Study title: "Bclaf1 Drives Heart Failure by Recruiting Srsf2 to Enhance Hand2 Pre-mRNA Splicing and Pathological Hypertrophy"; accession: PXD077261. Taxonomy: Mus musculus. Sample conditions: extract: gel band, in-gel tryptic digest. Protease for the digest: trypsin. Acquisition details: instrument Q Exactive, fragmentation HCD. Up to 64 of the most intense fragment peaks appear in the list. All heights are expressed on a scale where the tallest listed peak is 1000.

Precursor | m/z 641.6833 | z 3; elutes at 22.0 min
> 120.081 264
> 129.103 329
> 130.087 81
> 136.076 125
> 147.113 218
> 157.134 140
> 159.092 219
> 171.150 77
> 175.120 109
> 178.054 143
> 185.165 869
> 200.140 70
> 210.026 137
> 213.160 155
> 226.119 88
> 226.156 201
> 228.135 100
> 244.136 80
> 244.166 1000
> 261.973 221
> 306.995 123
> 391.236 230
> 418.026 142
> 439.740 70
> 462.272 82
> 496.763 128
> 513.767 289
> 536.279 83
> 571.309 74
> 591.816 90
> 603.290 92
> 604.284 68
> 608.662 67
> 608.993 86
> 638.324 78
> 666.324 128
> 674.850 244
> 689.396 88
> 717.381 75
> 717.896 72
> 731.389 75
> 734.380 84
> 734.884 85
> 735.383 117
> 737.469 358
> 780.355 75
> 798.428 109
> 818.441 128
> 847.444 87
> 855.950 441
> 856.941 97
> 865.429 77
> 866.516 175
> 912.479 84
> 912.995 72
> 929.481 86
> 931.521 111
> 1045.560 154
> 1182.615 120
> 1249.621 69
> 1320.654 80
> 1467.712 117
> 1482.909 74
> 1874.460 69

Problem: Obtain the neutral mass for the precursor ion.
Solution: 1922.028 Da, the result of (m/z minus 1.00728) times 3.

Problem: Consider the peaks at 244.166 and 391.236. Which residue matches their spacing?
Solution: Spacing 147.070 -> phenylalanine (F), residue mass 147.068.

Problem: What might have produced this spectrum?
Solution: VIDKDGIHNLENIAFPK
How sure: 0.99

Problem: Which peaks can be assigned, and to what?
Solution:
y2	244.166
a2	185.165
y15^2	855.950
y1-18	129.103
immonium F	120.081
b12^2	674.850
y3	391.236
y1	147.113
y2-18	226.156
b2	213.160
y9	1045.560
b9^2	496.763
b12-17^2	666.324
y7	818.441
y10	1182.615
y13^2 13C2	735.383
y8	931.521
y14^2	798.428
internal NL	228.135
y10^2	591.816
y6	689.396
y15-17^2	847.444
y16^3 13C	608.993
y13^2 13C	734.884
y16^2	912.479
y13^2	734.380
y4	462.272
y1-17	130.087
b13^2	731.389
b5	571.309
b8^2	439.740
internal NL-28	200.140
y16^3	608.662